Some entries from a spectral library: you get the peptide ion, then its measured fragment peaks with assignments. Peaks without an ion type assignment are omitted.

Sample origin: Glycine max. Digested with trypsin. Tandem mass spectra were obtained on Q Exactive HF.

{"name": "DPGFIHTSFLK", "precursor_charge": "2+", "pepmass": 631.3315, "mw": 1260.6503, "mz": [147.113, 270.108, 129.102, 185.092, 120.081, 732.403, 130.086, 213.087, 155.081, 573.817, 302.149, 845.486, 110.071, 595.343, 389.181, 260.196, 1049.574, 494.297, 417.176, 252.097, 239.114, 525.292, 992.555, 714.393, 366.706, 564.814, 318.144, 552.291, 251.149, 473.214, 530.258, 127.086, 415.233, 407.261, 496.780, 88.040, 667.313, 336.155, 235.108, 419.196, 195.076], "intensity": [100, 97, 89, 84, 82, 81, 77, 66, 56, 56, 54, 50, 49, 49, 40, 36, 34, 34, 32, 29, 20, 17, 15, 14, 14, 13, 13, 12, 12, 12, 12, 11, 11, 10, 8, 8, 8, 7, 7, 7, 7], "ion": ["y(1)+", "b(3)+", "y(1)-H2O+", "a(2)+", "imm(F)", "y(6)+", "y(1)-NH3+", "b(2)+", "internal-PG", "y(10)++", "internal-PGF", "y(7)+", "imm(H)", "y(5)+", "a(4)+", "y(2)+", "y(9)+", "y(4)+", "b(4)+", "b(3)-H2O+", "internal-HT", "y(9)++", "y(8)+", "y(6)-H2O+", "y(6)++", "y(10)-H2O++", "internal-TSF-H2O", "internal-PGFIH", "internal-IH", "internal-HTSF", "b(5)+", "internal-PG-CO", "internal-PGFI", "y(3)+", "y(8)++", "a(1)+", "b(6)+", "internal-TSF", "internal-SF", "b(8)-H2O++", "b(2)-H2O+"]}
Match probability: 0.99

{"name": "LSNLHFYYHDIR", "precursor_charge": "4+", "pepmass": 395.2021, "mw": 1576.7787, "mz": [288.203, 110.072, 136.076, 202.082, 120.081, 403.229, 540.288, 175.119, 1013.480, 703.353, 866.414, 285.134, 257.139, 251.150, 270.648, 253.093, 201.124, 575.773, 452.223, 384.186, 352.181, 223.155, 173.128, 507.247, 174.087, 271.177, 611.262, 398.220, 448.200, 158.092, 416.159, 579.222, 183.112, 365.194], "intensity": [100, 80, 49, 33, 30, 27, 24, 24, 22, 21, 20, 14, 12, 11, 10, 10, 7, 7, 6, 6, 5, 5, 5, 4, 4, 4, 4, 4, 4, 4, 4, 3, 3, 3], "ion": ["y(2)+", "imm(H)", "imm(Y)", "internal-SN", "imm(F)", "y(3)+", "y(4)+", "y(1)+", "y(7)+", "y(5)+", "y(6)+", "internal-HF", "internal-HF-CO", "internal-LH", "y(4)++", "internal-HD", "b(2)+", "y(8)++", "internal-SNLH", "y(8)+++", "y(5)++", "internal-LH-CO", "a(2)+", "y(7)++", "internal-SN-CO", "y(2)-NH3+", "internal-HFYY", "internal-LHF", "internal-HFY", "y(1)-NH3+", "internal-YHD", "internal-YYHD", "b(2)-H2O+", "internal-NLH"]}
Match probability: 0.99